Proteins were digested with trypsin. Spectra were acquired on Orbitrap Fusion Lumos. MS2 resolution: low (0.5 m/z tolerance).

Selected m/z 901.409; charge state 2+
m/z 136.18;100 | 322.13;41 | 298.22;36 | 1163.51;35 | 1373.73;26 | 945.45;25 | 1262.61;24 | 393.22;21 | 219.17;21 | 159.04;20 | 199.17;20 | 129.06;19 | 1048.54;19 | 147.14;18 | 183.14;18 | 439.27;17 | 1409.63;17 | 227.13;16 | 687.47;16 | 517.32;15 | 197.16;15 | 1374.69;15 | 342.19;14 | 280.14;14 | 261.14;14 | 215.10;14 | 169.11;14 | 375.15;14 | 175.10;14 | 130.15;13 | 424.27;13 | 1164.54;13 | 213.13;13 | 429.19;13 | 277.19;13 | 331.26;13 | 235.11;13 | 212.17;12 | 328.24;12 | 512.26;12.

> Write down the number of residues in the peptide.
A total of 16 residues.

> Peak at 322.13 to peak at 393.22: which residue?
They sit 71.09 apart, and that matches alanine (A) (residue mass 71.04).

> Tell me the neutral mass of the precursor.
It comes to 1800.803 Da, via (m/z − 1.00728) × 2.

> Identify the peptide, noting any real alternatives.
{"TGYAFVDCPDESWALK": "99%"}

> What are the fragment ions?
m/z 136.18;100 [imm(Y)] | 322.13;41 [b3] | 298.22;36 [unassigned] | 1163.51;35 [y10] | 1373.73;26 [unassigned] | 945.45;25 [y8] | 1262.61;24 [y11] | 393.22;21 [b4] | 219.17;21 [unassigned] | 159.04;20 [unassigned] | 199.17;20 [unassigned] | 129.06;19 [y1-H2O] | 1048.54;19 [y9] | 147.14;18 [y1] | 183.14;18 [unassigned] | 439.27;17 [unassigned] | 1409.63;17 [y12] | 227.13;16 [unassigned] | 687.47;16 [unassigned] | 517.32;15 [y4] | 197.16;15 [unassigned] | 1374.69;15 [unassigned] | 342.19;14 [unassigned] | 280.14;14 [unassigned] | 261.14;14 [unassigned] | 215.10;14 [unassigned] | 169.11;14 [unassigned] | 375.15;14 [b4-H2O] | 175.10;14 [unassigned] | 130.15;13 [unassigned] | 424.27;13 [unassigned] | 1164.54;13 [y10 iso1] | 213.13;13 [unassigned] | 429.19;13 [unassigned] | 277.19;13 [unassigned] | 331.26;13 [y3] | 235.11;13 [unassigned] | 212.17;12 [unassigned] | 328.24;12 [unassigned] | 512.26;12 [a5].

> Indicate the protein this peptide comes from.
Insulin-like growth factor 2 mRNA-binding protein 3 (IGF2BP3, O00425), residues 37 to 52.

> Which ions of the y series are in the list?
y1, y3, y4, y8, y9, y10, y11 and y12.

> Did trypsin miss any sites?
Missed cleavages: none.